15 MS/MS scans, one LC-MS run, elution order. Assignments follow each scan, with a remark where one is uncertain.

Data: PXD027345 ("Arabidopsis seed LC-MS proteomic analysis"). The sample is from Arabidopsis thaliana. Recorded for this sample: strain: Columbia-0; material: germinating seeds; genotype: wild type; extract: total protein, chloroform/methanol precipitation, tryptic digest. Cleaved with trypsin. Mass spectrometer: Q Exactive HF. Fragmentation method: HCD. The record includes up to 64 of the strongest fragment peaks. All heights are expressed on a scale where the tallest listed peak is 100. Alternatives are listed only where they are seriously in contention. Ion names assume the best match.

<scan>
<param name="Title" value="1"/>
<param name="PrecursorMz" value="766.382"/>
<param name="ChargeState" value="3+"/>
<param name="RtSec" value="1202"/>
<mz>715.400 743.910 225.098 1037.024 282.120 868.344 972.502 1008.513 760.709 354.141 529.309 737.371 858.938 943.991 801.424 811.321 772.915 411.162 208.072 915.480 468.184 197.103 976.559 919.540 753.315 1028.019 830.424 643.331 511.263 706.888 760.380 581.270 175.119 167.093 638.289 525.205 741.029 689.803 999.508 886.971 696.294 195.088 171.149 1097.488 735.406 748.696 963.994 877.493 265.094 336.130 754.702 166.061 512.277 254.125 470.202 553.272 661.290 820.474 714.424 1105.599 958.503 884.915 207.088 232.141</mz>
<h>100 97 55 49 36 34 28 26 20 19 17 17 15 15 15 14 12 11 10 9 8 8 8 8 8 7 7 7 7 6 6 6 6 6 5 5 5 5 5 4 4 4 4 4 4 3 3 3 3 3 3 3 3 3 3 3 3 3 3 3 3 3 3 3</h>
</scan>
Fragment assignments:
175.12 y1 +R
232.14 y2 +G
529.31 y5 +PSL
714.42 y6 +K(+57.02)
877.49 y7 +Y
976.56 y8 +V
743.91 y13^2
801.42 y14^2 +D
858.94 y15^2 +D
915.48 y16^2 +I
972.50 y17^2 +N
1037.02 y18^2 +E
737.37 y19^3 +H
225.10 b2 +SH
354.14 b3 +E
468.18 b4 +N
581.27 b5 +I
696.29 b6 +D
811.32 b7 +D
661.29 b12^2
884.92 b15^2 +VYK(+57.02)
963.99 y17-NH3^2
1028.02 y18-H2O^2
207.09 b2-H2O
336.13 b3-H2O
197.10 a2
553.27 a5
760.38 precursor-H2O^3
760.71 precursor-NH3^3
511.26 int PARAD
Best candidate: SHENIDDPARADVYK(+57.02)PSLGR, uncertain; or SHENIDD(+57.02)PARADVYKPSLGR, outside chance; or SHENID(+57.02)DPARADVYKPSLGR, outside chance
Too few site-determining ions to place the modification firmly.
Measured neutral mass: 2296.124 Da

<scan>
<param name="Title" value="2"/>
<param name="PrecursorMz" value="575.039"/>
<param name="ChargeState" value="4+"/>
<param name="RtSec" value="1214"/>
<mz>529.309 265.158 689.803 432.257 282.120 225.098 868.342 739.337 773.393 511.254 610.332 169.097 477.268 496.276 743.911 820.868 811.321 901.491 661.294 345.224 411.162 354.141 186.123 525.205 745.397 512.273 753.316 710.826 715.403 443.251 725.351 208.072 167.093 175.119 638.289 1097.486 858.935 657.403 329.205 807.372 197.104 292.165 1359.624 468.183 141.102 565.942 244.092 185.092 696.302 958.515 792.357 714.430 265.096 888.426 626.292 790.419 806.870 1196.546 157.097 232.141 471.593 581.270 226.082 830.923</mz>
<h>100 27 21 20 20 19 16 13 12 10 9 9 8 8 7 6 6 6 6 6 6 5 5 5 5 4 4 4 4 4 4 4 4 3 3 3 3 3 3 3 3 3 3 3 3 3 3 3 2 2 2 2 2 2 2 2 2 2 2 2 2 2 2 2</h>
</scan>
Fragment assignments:
175.12 y1 +R
232.14 y2 +G
345.22 y3 +L
432.26 y4 +S
529.31 y5 +P
265.16 y5^2
657.40 y6 +K
329.21 y6^2
715.40 y13^2
477.27 y13^3
282.12 b2 +SH(+57.02)
411.16 b3 +E
525.21 b4 +N
638.29 b5 +I
753.32 b6 +D
868.34 b7 +D
689.80 b12^2
739.34 b13^2 +V
820.87 b14^2 +Y
141.10 int PA-CO
157.10 int PS-CO
169.10 int PA
185.09 int PS
226.08 int EN-H2O
244.09 int EN
292.17 int YK
610.33 int PARADV
Best candidate: SH(+57.02)ENIDDPARADVYKPSLGR, outside chance; or SHENID(+57.02)DPARADVYKPSLGR, outside chance; or (+57.02)-SHENIDDPARADVYKPSLGR, outside chance; or SHENIDDPARAD(+57.02)VYKPSLGR, outside chance
Too few site-determining ions to place the modification firmly.
Measured neutral mass: 2296.127 Da

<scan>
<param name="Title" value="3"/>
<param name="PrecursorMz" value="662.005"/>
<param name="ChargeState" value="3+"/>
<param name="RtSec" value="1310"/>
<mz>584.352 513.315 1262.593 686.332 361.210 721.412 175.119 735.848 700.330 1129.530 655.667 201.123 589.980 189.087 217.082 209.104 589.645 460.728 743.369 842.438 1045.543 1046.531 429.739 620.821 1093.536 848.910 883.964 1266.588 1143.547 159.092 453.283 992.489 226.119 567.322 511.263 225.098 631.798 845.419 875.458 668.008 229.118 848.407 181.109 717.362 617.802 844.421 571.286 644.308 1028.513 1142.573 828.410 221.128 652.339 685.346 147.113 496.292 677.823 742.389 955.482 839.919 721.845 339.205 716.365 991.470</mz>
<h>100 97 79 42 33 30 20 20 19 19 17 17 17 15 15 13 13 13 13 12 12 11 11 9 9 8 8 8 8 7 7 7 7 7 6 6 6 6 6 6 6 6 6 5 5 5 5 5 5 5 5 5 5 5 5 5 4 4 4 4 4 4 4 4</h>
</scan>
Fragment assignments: none
Best candidate: unidentified
Measured neutral mass: 1982.993 Da

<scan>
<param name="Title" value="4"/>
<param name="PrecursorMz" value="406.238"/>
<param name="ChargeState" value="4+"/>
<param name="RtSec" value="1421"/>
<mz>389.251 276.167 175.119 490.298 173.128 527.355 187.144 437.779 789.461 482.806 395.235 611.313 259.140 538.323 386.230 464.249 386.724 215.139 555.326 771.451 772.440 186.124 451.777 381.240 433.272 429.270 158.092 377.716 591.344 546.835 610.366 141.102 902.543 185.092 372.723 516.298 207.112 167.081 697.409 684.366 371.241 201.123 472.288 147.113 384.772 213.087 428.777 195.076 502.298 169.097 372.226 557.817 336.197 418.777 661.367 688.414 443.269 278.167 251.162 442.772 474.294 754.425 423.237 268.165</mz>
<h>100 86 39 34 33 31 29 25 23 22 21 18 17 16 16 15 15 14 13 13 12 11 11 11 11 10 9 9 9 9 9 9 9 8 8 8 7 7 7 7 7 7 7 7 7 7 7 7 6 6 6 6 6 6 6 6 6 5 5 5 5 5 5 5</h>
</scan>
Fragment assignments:
175.12 y1 +R
276.17 y2 +T
389.25 y3 +L
490.30 y4 +T
591.34 y5 +T
186.12 b1 +(+57.02)-K
688.41 b5
789.46 b6 +T
395.24 b6^2
902.54 b7 +L
451.78 b7^2
516.30 b8^2 +E
158.09 y1-NH3
259.14 y2-NH3
371.24 y3-H2O
372.23 y3-NH3
472.29 y4-H2O
141.10 b2-H2O^2
336.20 b5-NH3^2
771.45 b6-H2O
772.44 b6-NH3
386.23 b6-H2O^2
386.72 b6-NH3^2
442.77 b7-H2O^2
557.82 b9-H2O^2
187.14 int TL-CO
215.14 int TL
443.27 b7-H2O^2 13C
Best candidate: (+57.02)-KIKFNTLETTLTR, uncertain; or K(+57.02)IKFNTLETTLTR, outside chance
Too few site-determining ions to place the modification firmly.
Measured neutral mass: 1620.923 Da

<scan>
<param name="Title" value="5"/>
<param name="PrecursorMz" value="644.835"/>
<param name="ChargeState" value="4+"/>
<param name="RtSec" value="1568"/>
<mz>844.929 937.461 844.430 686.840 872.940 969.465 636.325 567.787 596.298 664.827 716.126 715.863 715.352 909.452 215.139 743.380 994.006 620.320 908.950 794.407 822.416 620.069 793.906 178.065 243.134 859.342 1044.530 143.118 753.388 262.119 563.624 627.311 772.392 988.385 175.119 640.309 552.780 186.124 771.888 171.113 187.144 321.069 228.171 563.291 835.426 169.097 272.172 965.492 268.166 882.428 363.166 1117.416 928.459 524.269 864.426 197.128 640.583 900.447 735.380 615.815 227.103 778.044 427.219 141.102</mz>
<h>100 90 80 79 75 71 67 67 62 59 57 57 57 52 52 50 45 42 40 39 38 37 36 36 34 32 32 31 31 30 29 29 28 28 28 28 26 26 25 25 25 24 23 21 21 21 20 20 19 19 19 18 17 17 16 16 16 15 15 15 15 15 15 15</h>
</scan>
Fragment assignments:
175.12 y1 +R
272.17 y2 +P
524.27 y10^2
567.79 y11^2 +S
664.83 y12^2 +H(+57.02)
715.35 y13^2 +T
771.89 y14^2 +L
822.42 y15^2 +T
872.94 y16^2 +T
937.46 y17^2 +E
994.01 y18^2 +L
1044.53 y19^2 +T
620.07 y22^4 +KFN
228.17 b2 +VK
864.43 y16-NH3^2
928.46 y17-H2O^2
640.58 precursor-NH3^4
363.17 int FNT
620.32 y22^4 13C
772.39 y14^2 13C
Best candidate: VKFNTLETTLTH(+57.02)SSGPASYGRPR, uncertain; or VKFNTLE(+57.02)TTLTHSSGPASYGRPR, outside chance
Too few site-determining ions to place the modification firmly.
Measured neutral mass: 2575.311 Da

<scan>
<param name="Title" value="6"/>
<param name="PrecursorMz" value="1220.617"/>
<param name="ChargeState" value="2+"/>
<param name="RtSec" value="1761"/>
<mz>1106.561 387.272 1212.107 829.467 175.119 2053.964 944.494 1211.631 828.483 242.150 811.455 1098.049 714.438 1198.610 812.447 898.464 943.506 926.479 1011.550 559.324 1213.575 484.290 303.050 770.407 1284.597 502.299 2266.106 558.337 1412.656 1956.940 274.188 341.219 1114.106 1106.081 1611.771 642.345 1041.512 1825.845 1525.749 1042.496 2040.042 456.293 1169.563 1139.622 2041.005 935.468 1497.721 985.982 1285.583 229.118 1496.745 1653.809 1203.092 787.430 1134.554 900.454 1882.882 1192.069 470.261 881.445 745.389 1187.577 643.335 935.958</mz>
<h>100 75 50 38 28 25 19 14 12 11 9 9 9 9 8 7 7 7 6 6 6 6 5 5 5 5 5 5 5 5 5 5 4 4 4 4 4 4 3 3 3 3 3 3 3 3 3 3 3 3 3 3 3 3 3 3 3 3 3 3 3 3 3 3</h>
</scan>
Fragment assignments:
175.12 y1 +R
274.19 y2 +V
387.27 y3 +I
502.30 y4 +N(+0.98)
559.32 y5 +G
829.47 y7 +NR
944.49 y8 +D
1187.58 y10 +QD
935.47 y16^2
985.98 y17^2 +T
1106.56 y19^2 +LQ
229.12 b2 +ID
470.26 b4 +LQ
642.35 b6 +TA
770.41 b7 +Q
898.46 b8 +Q
1011.55 b9 +L
1139.62 b10 +Q
1496.75 b13 +NQD
1611.77 b14 +D
2053.96 b18
2266.11 b20 +IV
484.29 y4-H2O
812.45 y7-NH3
926.48 y8-H2O
1041.51 y9-H2O
1042.50 y9-NH3
1169.56 y10-H2O
1284.60 y11-NH3
1412.66 y12-NH3
1525.75 y13-NH3
1653.81 y14-NH3
1098.05 y19-NH3^2
881.45 b8-NH3
1212.11 precursor-NH3^2
242.15 int LQ
Best candidate: IDLQTAQQLQNQDDNRGN(+0.98)IVR, probable; or IDLQTAQQLQNQDDN(+0.98)RGNIVR, outside chance
Too few site-determining ions to place the modification firmly.
Elemental formula: C99H166N34O38
Monoisotopic mass: 2439.2102 Da
Explained intensity: 78%
Measured neutral mass: 2439.219 Da

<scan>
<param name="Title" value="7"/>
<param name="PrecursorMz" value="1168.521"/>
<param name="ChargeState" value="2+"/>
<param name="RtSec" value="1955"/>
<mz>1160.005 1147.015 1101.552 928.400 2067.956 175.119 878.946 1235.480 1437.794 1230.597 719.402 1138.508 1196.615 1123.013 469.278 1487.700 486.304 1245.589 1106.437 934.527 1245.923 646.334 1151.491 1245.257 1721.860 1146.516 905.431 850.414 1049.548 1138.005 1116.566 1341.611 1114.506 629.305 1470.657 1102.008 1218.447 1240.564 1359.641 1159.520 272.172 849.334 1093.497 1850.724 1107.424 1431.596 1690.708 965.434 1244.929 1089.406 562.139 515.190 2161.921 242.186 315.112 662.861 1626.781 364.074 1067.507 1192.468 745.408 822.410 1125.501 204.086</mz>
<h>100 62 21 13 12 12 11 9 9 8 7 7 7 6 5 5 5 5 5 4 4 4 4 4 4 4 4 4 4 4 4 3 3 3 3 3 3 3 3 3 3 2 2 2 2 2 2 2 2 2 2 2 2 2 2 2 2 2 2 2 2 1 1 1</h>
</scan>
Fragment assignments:
175.12 y1 +R
486.30 y4 +PTL
646.33 y5 +C(+57.02)
745.41 y6 +V
905.43 y7 +C(+57.02)
1101.55 y9 +PV
1230.60 y10 +E
1359.64 y11 +E
1487.70 y12 +Q
822.41 y13^2 +R
878.95 y14^2 +L
364.07 b2 +(+43.01)-C(+57.02)C(+57.02)
849.33 b6
1106.44 b8 +QE
1235.48 b9 +E
1431.60 b11 +PV
1690.71 b13 +C(+57.02)V
1850.72 b14 +C(+57.02)
2161.92 b17 +PTL
469.28 y4-NH3
629.31 y5-NH3
1626.78 y13-NH3
562.14 b4-H2O
1089.41 b8-NH3
1218.45 b9-NH3
1159.52 precursor-H2O^2
1160.01 precursor-NH3^2
Best candidate: (+43.01)-C(+57.02)C(+57.02)SELRQEEPVC(+57.02)VC(+57.02)PTLR, probable
Elemental formula: C92H154N30O33S4
Monoisotopic mass: 2335.0177 Da
Explained intensity: 52%
Measured neutral mass: 2335.027 Da

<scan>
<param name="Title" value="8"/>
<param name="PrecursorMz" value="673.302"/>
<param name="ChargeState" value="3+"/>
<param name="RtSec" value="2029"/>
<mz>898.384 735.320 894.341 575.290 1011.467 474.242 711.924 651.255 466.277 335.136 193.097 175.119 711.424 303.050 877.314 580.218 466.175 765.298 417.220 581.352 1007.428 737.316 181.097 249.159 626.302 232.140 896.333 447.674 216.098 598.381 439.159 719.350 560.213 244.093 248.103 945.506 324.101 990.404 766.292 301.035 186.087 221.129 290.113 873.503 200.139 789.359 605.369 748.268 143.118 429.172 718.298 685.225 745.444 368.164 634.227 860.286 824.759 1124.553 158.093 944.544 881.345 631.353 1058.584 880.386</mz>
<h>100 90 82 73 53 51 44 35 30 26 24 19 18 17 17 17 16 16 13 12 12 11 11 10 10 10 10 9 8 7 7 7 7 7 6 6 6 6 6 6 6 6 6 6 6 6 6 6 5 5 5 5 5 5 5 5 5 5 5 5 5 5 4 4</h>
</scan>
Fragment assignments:
175.12 y1 +R
232.14 y2 +G
417.22 y4 +GQ
474.24 y5 +G
575.29 y6 +T
735.32 y7 +C(+57.02)
368.16 y7^2
898.38 y8 +Y
1011.47 y9 +L
1124.55 y10 +I
335.14 b2 +(+57.02)-YN
466.18 b3 +M
580.22 b4 +N
651.26 b5 +A
765.30 b6 +N
894.34 b7 +E
1007.43 b8 +I
158.09 y1-NH3
718.30 y7-NH3
634.23 b5-NH3
748.27 b6-NH3
877.31 b7-NH3
990.40 b8-NH3
193.10 a1
186.09 int NA
216.10 int TGG
244.09 int NE
324.10 int YC(+57.02)
429.17 int NANE
Best candidate: (+57.02)-YNMNANEILYC(+57.02)TGGQGR, uncertain
Measured neutral mass: 2016.884 Da

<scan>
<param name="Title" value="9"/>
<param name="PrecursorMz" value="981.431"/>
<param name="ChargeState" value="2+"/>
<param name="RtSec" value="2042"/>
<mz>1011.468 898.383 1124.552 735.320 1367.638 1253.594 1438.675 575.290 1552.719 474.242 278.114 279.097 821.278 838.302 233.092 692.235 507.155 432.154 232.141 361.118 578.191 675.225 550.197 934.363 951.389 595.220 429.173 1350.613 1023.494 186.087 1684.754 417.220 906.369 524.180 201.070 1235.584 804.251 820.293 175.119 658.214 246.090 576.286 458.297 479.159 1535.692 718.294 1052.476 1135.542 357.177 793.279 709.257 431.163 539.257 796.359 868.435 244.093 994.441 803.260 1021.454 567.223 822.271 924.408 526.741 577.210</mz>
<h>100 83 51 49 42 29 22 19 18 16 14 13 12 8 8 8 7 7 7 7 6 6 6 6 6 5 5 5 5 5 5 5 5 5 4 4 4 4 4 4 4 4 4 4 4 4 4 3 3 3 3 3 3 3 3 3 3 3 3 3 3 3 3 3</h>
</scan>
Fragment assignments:
175.12 y1 +R
232.14 y2 +G
417.22 y4 +GQ
474.24 y5 +G
575.29 y6 +T
735.32 y7 +C(+57.02)
898.38 y8 +Y
1011.47 y9 +L
1124.55 y10 +I
1253.59 y11 +E
1367.64 y12 +N
1438.68 y13 +A
1552.72 y14 +N
279.10 b2 +YN(+0.98)
524.18 b4 +MN
595.22 b5 +A
709.26 b6 +N
838.30 b7 +E
951.39 b8 +I
718.29 y7-NH3
994.44 y9-NH3
1235.58 y11-H2O
1350.61 y12-NH3
1535.69 y14-NH3
507.16 b4-NH3
577.21 b5-H2O
578.19 b5-NH3
692.24 b6-NH3
820.29 b7-H2O
821.28 b7-NH3
934.36 b8-NH3
567.22 a5
186.09 int NA
244.09 int NE
246.09 int MN
357.18 int NEI
361.12 int N(+0.98)MN
429.17 int NANE
432.15 int N(+0.98)MNA
Best candidate: YN(+0.98)MNANEILYC(+57.02)TGGQGR, probable
Elemental formula: C81H124N24O29S2
Monoisotopic mass: 1960.8407 Da
Explained intensity: 84%
Measured neutral mass: 1960.847 Da

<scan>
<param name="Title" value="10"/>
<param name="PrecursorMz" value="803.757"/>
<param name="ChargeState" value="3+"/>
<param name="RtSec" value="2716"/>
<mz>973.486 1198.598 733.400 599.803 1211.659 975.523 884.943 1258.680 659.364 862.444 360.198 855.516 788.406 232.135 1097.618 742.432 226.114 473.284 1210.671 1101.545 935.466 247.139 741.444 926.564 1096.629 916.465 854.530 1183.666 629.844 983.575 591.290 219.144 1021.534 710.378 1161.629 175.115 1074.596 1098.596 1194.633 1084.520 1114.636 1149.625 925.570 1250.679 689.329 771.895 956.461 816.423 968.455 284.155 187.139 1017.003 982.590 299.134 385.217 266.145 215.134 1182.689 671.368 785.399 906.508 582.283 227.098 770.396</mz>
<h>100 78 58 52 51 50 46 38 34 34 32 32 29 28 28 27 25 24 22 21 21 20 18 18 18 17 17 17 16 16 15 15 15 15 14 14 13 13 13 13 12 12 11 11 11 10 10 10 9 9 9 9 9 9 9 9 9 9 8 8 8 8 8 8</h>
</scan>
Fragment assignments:
360.20 y3 +QGR
473.28 y4 +L
659.36 y5 +W
788.41 y6 +E
916.47 y7 +Q
973.49 y8 +G
1101.55 y9 +Q
1198.60 y10 +P
599.80 y10^2
741.44 b6
854.53 b7 +I
925.57 b8 +A
982.59 b9 +G
1096.63 b10 +N
1211.66 b11 +N(+0.98)
770.40 y6-H2O
956.46 y8-NH3
1084.52 y9-NH3
591.29 y10-NH3^2
1194.63 b11-NH3
710.38 b13-NH3^2
1183.67 a11
Best candidate: NLRPFLIAGNN(+0.98)PQGQEWLQGR, uncertain; or NLRPFLIAGN(+0.98)NPQGQEWLQGR, outside chance; or N(+0.98)LRPFLIAGNNPQGQEWLQGR, outside chance; or NLRPFLIAGNNPQGQEWLQGR picked at isotope +1, outside chance
Measured neutral mass: 2408.249 Da

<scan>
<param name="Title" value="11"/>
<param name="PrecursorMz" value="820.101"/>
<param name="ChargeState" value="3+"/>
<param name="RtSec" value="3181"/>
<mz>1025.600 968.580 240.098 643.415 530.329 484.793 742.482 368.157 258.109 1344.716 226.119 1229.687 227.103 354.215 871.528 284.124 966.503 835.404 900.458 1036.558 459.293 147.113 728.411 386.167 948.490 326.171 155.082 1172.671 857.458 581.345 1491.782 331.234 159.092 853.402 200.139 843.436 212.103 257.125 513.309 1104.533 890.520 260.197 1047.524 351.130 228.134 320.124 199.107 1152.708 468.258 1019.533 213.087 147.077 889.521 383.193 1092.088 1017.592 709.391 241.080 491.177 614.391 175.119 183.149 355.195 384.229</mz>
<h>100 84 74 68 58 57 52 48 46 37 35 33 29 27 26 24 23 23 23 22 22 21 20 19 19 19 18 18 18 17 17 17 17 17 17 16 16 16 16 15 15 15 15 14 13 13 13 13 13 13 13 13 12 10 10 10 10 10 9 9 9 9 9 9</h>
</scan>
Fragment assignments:
147.11 y1 +K
260.20 y2 +L
331.23 y3 +A
459.29 y4 +Q
530.33 y5 +A
643.42 y6 +I
742.48 y7 +V
871.53 y8 +E
968.58 y9 +P
484.79 y9^2
1025.60 y10 +G
513.31 y10^2
1172.67 y11 +F
1229.69 y12 +G
1344.72 y13 +N(+0.98)
1491.78 y14 +F
1036.56 y19^2
258.11 b2 +EQ
386.17 b3 +Q
966.50 b8
1092.09 y20-NH3^2
240.10 b2-H2O
241.08 b2-NH3
368.16 b3-H2O
835.40 b7-H2O
948.49 b8-H2O
155.08 int GP
199.11 int PE-CO
200.14 int NI-CO
226.12 int QP
227.10 int PE
228.13 int NI
257.13 int QQ
284.12 int GPE
320.12 int FN(+0.98)G
326.17 int PEV
354.22 int PQK
383.19 int GPEV
468.26 int PQKN
581.35 int PQKNI
728.41 int PQKNIF
Best candidate: EQQPQKNIFN(+0.98)GFGPEVIAQALK picked at isotope +1, probable
Elemental formula: C111H173N29O34
Monoisotopic mass: 2456.2700 Da
Explained intensity: 80%
Measured neutral mass: 2457.281 Da (M+1 peak)

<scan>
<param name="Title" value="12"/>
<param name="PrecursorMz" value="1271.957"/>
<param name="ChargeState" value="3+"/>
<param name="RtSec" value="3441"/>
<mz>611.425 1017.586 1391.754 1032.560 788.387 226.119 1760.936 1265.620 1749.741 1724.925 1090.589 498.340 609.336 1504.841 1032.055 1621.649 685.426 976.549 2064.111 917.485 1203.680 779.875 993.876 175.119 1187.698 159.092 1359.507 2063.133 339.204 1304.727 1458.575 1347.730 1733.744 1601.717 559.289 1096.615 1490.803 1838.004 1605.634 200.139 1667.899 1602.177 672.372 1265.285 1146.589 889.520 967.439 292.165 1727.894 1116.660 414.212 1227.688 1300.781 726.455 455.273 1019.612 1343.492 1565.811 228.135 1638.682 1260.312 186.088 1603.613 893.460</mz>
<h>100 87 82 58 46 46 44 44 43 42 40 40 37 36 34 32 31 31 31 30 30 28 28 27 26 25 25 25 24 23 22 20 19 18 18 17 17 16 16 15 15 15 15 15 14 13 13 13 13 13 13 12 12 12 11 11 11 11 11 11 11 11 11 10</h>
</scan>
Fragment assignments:
175.12 y1 +R
498.34 y4 +PIL
611.43 y5 +L
726.46 y6 +D
889.52 y7 +Y
976.55 y8 +S
1090.59 y9 +N
1203.68 y10 +L
1304.73 y11 +T
1391.75 y12 +S
1504.84 y13 +I
1667.90 y14 +Y
1724.93 y15 +G
1838.00 y16 +L
2064.11 y18 +PQ(+0.98)
1032.56 y18^2
1096.62 y19^2 +K
1227.69 y21^2 +VY
1490.80 y26^2
1146.59 y30^3
1605.63 b14-NH3
1733.74 b15-NH3
200.14 int NL-CO
228.14 int NL
292.17 int YK
Best candidate: C(+57.02)TDNLDDPSRADVYKPQ(+0.98)LGYISTLNSYDLPILR, uncertain; or C(+57.02)TDNLDDPSR(+0.98)ADVYKPQLGYISTLNSYDLPILR, uncertain
Too few site-determining ions to place the modification firmly.
Measured neutral mass: 3812.849 Da

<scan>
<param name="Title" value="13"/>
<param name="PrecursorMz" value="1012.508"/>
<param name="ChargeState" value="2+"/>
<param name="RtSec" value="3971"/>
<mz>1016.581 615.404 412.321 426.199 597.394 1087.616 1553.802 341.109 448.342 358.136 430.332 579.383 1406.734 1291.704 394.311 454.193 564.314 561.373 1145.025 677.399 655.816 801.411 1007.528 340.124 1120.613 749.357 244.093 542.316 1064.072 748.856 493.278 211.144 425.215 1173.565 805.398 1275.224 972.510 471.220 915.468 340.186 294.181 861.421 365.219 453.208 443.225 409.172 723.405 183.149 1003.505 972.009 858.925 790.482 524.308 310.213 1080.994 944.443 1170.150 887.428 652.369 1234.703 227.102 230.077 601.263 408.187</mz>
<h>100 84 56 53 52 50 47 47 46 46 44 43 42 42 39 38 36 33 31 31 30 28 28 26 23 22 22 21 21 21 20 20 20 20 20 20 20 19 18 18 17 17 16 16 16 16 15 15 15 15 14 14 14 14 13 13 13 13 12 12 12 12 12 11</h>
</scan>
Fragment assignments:
294.18 y2 +FK
365.22 y3 +A
493.28 y4 +Q
564.31 y5 +A
677.40 y6 +L
790.48 y7 +I
1016.58 y9 +PE
1087.62 y10 +A
1291.70 y12 +GF
1406.73 y13 +N(+0.98)
1553.80 y14 +F
244.09 b2 +QN(+0.98)
358.14 b3 +N
471.22 b4 +I
340.12 b3-H2O
341.11 b3-NH3
453.21 b4-H2O
454.19 b4-NH3
601.26 b5-NH3
443.23 a4
1003.51 precursor-H2O^2
340.19 int PEI
524.31 int PEILA
652.37 int PEILAQ
Best candidate: QN(+0.98)NIFN(+0.98)GFAPEILAQAFK, favoured; or Q(+0.98)NNIFN(+0.98)GFAPEILAQAFK, outside chance
Too few site-determining ions to place the modification firmly.
Measured neutral mass: 2023.001 Da

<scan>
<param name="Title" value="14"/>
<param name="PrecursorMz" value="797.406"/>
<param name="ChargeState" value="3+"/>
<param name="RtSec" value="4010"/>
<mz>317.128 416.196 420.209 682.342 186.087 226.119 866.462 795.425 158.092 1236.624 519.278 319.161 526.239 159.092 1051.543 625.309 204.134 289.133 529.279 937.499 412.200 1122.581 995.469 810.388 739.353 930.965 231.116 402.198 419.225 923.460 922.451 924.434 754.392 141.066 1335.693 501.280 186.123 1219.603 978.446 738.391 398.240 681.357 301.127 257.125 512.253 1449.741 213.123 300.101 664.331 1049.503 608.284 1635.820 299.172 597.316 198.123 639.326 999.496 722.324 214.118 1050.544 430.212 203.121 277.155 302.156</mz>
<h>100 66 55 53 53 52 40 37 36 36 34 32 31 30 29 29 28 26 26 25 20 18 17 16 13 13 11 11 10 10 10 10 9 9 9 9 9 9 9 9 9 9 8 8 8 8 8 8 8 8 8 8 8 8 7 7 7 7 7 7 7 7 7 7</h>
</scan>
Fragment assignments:
204.13 y2 +GK
319.16 y3 +N(+0.98)
420.21 y4 +T
519.28 y5 +V
682.34 y6 +Y
795.43 y7 +L
866.46 y8 +A
937.50 y9 +A
1051.54 y10 +N
1122.58 y11 +A
1236.62 y12 +N
1335.69 y13 +V
1449.74 y14 +N
1635.82 y15 +W
930.97 y17^2 +PQ
186.09 b2 +NA
317.13 b3 +M
416.20 b4 +V
529.28 b5 +L
754.39 b7 +PQ
186.12 y2-H2O
402.20 y4-H2O
664.33 y6-H2O
1219.60 y12-NH3
300.10 b3-NH3
512.25 b5-NH3
158.09 a2
289.13 a3
198.12 int PQ-CO
203.12 int MV-CO
214.12 int NV
226.12 int PQ
231.12 int MV
257.13 int ANA
277.16 int LY
301.13 int WN
302.16 int AMV
412.20 int PQW
526.24 int PQWN
625.31 int PQWNV
739.35 int PQWNVN
159.09 immonium W
Best candidate: NAMVLPQWNVNANAALYVTN(+0.98)GK picked at isotope +1, probable
Elemental formula: C106H165N29O32S
Monoisotopic mass: 2388.1896 Da
Explained intensity: 84%
Measured neutral mass: 2389.196 Da (M+1 peak)

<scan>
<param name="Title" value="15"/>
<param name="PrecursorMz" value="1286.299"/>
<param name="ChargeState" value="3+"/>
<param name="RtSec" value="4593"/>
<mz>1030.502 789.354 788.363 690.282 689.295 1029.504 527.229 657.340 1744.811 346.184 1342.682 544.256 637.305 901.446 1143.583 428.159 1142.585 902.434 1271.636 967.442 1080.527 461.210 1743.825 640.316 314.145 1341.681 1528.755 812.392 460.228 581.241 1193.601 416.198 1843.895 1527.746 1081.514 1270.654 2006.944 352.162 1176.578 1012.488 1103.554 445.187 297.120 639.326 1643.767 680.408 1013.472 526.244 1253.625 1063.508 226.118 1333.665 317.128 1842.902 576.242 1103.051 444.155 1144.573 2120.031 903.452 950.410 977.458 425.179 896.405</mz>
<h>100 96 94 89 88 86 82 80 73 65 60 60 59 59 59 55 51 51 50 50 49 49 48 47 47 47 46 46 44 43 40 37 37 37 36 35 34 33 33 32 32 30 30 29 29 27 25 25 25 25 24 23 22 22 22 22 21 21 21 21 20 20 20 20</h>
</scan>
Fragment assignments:
346.18 y3 +GNR
461.21 y4 +N(+0.98)
576.24 y5 +D
690.28 y6 +N
789.35 y7 +V
902.43 y8 +I
1030.50 y9 +Q
1143.58 y10 +I
1271.64 y11 +Q
1342.68 y12 +A
1528.76 y14 +GE
1643.77 y15 +D
1744.81 y16 +T
1843.90 y17 +V
2006.94 y18 +Y
2120.03 y19 +L
314.15 b3 +QNA
445.19 b4 +M
544.26 b5 +V
657.34 b6 +L
1253.63 b11
1012.49 y9-H2O
1013.47 y9-NH3
297.12 b3-NH3
428.16 b4-NH3
526.24 b5-H2O
527.23 b5-NH3
639.33 b6-H2O
640.32 b6-NH3
226.12 int PQ
317.13 int NAM
416.20 int NAMV
Best candidate: QNAMVLPQWNANANAILYVTDGEAQIQIVNDN(+0.98)GNR picked at isotope +1, probable
Elemental formula: C165H259N49O56S
Monoisotopic mass: 3854.8646 Da
Explained intensity: 55%
Measured neutral mass: 3855.875 Da (M+1 peak)